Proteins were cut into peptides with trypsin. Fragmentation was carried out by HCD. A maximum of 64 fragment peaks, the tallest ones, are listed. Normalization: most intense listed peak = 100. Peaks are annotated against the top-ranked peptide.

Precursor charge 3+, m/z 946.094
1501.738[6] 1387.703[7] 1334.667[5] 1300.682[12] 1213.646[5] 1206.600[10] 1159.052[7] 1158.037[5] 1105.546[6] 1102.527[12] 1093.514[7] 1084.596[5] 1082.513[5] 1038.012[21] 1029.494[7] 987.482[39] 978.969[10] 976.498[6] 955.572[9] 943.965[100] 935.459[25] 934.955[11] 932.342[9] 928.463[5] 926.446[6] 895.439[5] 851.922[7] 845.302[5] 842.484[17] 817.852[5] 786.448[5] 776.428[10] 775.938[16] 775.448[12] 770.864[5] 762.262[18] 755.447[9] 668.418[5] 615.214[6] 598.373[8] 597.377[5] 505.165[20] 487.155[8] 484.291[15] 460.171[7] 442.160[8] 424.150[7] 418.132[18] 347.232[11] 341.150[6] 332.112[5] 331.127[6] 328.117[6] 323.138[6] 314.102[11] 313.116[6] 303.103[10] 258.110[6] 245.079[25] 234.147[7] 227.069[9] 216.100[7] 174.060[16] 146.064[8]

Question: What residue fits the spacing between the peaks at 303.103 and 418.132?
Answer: With a residue mass of 115.027, aspartate (D) matches the gap of 115.029.

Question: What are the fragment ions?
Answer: [(234.147, "y2+"), (347.232, "y3+"), (484.291, "y4+"), (597.377, "y5+"), (668.418, "y6+"), (755.447, "y7+"), (842.484, "y8+"), (955.572, "y9+"), (1213.646, "y11+"), (1300.682, "y12+"), (851.922, "y16++"), (895.439, "y17++"), (943.965, "y18++"), (987.482, "y19++"), (1038.012, "y20++"), (1102.527, "y21++"), (174.060, "b1+"), (303.103, "b2+"), (418.132, "b3+"), (505.165, "b4+"), (762.262, "b6+"), (934.955, "y18-H2O++"), (935.459, "y18-NH3++"), (978.969, "y19-NH3++"), (1029.494, "y20-NH3++"), (1093.514, "y21-H2O++"), (1158.037, "y22-NH3++"), (487.155, "b4-H2O+"), (615.214, "b5-H2O+"), (845.302, "b7-H2O+"), (932.342, "b8-H2O+"), (146.064, "a1+"), (216.100, "int. SQ"), (227.069, "int. ED-H2O"), (245.079, "int. ED"), (258.110, "int. QE"), (313.116, "int. DSQ-H2O"), (314.102, "int. EDS-H2O"), (331.127, "int. DSQ"), (332.112, "int. EDS"), (460.171, "int. EDSQ")]

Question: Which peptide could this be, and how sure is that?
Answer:
1. (+42.01)-MEDSQETSPSSNNSSEELSSALHLSK (prob. 99%)

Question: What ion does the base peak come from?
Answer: The signal at m/z 943.965 is annotated y18++: the last 18 residues (PSSNNSSEELSSALHLSK), charge 2+.

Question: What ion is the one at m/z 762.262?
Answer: Assignment for m/z 762.262: b6+, i.e. the first 6 residues (MEDSQE), charge 1+.

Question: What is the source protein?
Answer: N-terminal EF-hand calcium-binding protein 1 (NECAB1, Q8N987), residues 1 to 26.

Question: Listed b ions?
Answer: b1, b2, b3, b4 and b6.